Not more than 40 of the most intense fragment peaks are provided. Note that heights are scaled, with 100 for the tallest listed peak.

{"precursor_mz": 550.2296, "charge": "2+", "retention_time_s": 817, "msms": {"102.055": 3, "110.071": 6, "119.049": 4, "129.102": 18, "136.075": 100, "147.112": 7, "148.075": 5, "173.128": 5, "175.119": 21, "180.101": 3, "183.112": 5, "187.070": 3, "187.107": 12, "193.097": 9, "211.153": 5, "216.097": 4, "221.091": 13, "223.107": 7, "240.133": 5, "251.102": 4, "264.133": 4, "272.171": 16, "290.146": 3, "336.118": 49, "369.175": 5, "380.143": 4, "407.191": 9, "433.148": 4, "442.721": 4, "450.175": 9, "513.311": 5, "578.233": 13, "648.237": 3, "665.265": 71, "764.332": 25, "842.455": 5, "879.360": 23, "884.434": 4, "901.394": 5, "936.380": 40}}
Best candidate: YGDVSQC(cam)DR, probability 0.99
Modifications: carbamidomethylation on C7 | Chemical formula: C43H66N14O18S | Monoisotopic mass: 1098.4400 Da | Matched intensity: 74% | Cleavages seen: 8 of 8 | Observed mass: 1098.445 Da
Fragment assignments: 175.119 is y1; 290.146 is y2; 450.175 is y3; 578.233 is y4; 665.265 is y5; 764.332 is y6; 879.360 is y7; 936.380 is y8; 221.091 is b2; 336.118 is b3; 433.148 is y3-NH3; 648.237 is y5-NH3; 193.097 is a2; 187.107 is internal VS; 216.097 is internal SQ; 136.075 is immonium Y

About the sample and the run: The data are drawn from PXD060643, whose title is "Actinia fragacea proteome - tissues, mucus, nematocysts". Source organism: Actinia fragacea. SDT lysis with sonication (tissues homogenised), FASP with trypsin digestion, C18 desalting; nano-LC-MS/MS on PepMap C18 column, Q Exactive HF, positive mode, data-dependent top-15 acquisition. Recorded for this sample: material: nematocysts; extract: SDT buffer protein extract, trypsin digest. Protease: trypsin. Acquisition instrument: Q Exactive HF.